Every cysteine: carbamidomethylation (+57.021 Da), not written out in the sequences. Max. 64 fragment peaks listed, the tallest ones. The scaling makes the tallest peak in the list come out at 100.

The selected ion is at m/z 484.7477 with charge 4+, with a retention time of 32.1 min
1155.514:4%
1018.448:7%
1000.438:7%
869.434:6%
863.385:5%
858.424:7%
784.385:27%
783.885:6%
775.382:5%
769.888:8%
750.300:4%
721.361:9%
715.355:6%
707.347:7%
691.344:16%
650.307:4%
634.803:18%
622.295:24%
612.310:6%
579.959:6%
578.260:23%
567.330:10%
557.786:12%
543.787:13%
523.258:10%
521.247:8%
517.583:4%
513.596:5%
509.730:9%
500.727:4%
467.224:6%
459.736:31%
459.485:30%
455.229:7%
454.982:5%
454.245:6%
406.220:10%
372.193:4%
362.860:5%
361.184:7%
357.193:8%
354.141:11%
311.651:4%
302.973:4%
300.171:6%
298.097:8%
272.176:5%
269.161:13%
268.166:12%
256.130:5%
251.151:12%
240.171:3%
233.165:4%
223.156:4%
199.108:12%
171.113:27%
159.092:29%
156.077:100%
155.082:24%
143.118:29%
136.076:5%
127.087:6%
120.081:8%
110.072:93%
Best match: TPGIWLLHCHVTDHIH, probability 99%
Modified residues: only the fixed ones; Formula: C88H130N26O22S; Calculated mass: 1934.9574 Da; Error: +2.2 ppm; Matched intensity: 82%; Species: Homo sapiens; Measured neutral mass: 1934.962 Da; Order taken from the database: none
Annotated peaks:
H immonium 110.072
int PG-CO 127.087
y_3³⁺ 136.076
int PG 155.082
y_1 156.077
W immonium 159.092
a_2 171.113
b_2 199.108
y_2-H2O 251.151
b_3 256.130
int PGI 268.166
y_2 269.161
int IW-CO 272.176
int HC 298.097
int IW 300.171
y_5²⁺ 311.651
int TDH 354.141
int GIW 357.193
y_6²⁺ 361.184
y_3 406.220
int PGIW 454.245
y_15⁴⁺ 459.485
y_15⁴⁺+i 459.736
int TDHI 467.224
y_8-H2O²⁺ 500.727
y_8²⁺ 509.730
y_4 521.247
y_12³⁺ 523.258
int PGIWL 567.330
y_9²⁺ 578.260
y_14³⁺ 579.959
y_15³⁺ 612.310
y_5 622.295
y_10²⁺ 634.803
y_11²⁺ 691.344
y_6 721.361
y_12-H2O²⁺ 775.382
y_12²⁺ 784.385
y_7 858.424
y_14²⁺ 869.434
y_8-H2O 1000.438
y_8 1018.448
y_9 1155.514

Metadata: The specimen is from Homo sapiens. Sample details: material: blood plasma. The fragmentation method was HCD.